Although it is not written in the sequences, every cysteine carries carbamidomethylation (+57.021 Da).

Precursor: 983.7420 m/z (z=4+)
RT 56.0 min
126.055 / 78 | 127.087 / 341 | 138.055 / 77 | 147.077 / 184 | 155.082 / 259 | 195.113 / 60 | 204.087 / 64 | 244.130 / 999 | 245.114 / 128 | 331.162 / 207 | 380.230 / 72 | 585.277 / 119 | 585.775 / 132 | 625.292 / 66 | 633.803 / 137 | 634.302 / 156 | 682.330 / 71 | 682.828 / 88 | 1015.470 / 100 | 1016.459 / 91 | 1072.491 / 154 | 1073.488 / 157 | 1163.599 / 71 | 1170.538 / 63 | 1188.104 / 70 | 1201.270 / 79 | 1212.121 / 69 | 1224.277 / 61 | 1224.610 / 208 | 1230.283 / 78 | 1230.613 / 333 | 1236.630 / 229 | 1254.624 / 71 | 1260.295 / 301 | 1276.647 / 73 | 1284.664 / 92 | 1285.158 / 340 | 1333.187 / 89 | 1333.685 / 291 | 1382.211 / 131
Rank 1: GPPQQGGHQQGPPPPPPGKPQGPPPQGGRPQ[Deamidated]GPPQGQSPQ
Estimated confidence: doubtful, 25%
Lower-ranked matches: GPPQQGGHQQGPPPPPPGKPQGPPPQGGRPQGPPQ[Deamidated]GQSPQ, doubtful, 25%; GPPQQGGHQQGPPPPPPGKPQGPPPQGGRPQGPPQGQ[Deamidated]SPQ, doubtful, 20%; GPPQQGGHQQGPPPPPPGKPQ[Deamidated]GPPPQGGRPQGPPQGQSPQ, doubtful, 5%
Neutral mass: 3930.939 Da
Fragment annotation for the first candidate:
126.055 / 78 [?] | 127.087 / 341 [a2+] | 138.055 / 77 [?] | 147.077 / 184 [y1+] | 155.082 / 259 [b2+] | 195.113 / 60 [internal PP] | 204.087 / 64 [?] | 244.130 / 999 [y2+] | 245.114 / 128 [?] | 331.162 / 207 [y3+] | 380.230 / 72 [internal PPGK] | 585.277 / 119 [b12++] | 585.775 / 132 [b12++ 13C] | 625.292 / 66 [b13-NH3++] | 633.803 / 137 [b13++] | 634.302 / 156 [b13++ 13C] | 682.330 / 71 [b14++] | 682.828 / 88 [b14++ 13C] | 1015.470 / 100 [b10+] | 1016.459 / 91 [?] | 1072.491 / 154 [b11+] | 1073.488 / 157 [b11+ 13C] | 1163.599 / 71 [?] | 1170.538 / 63 [?] | 1188.104 / 70 [y24++] | 1201.270 / 79 [b37+++] | 1212.121 / 69 [?] | 1224.277 / 61 [?] | 1224.610 / 208 [?] | 1230.283 / 78 [b38+++] | 1230.613 / 333 [?] | 1236.630 / 229 [y25++] | 1254.624 / 71 [?] | 1260.295 / 301 [?] | 1276.647 / 73 [y26-NH3++] | 1284.664 / 92 [?] | 1285.158 / 340 [y26++] | 1333.187 / 89 [?] | 1333.685 / 291 [y27++] | 1382.211 / 131 [y28++]

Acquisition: This sample is of Homo sapiens origin. Conditions of this sample: material: stimulated saliva; extract: LysC and trypsin digest; method: nano-LC C18 reversed phase, Q Exactive HF, top12 DDA HCD. Fragmentation by HCD.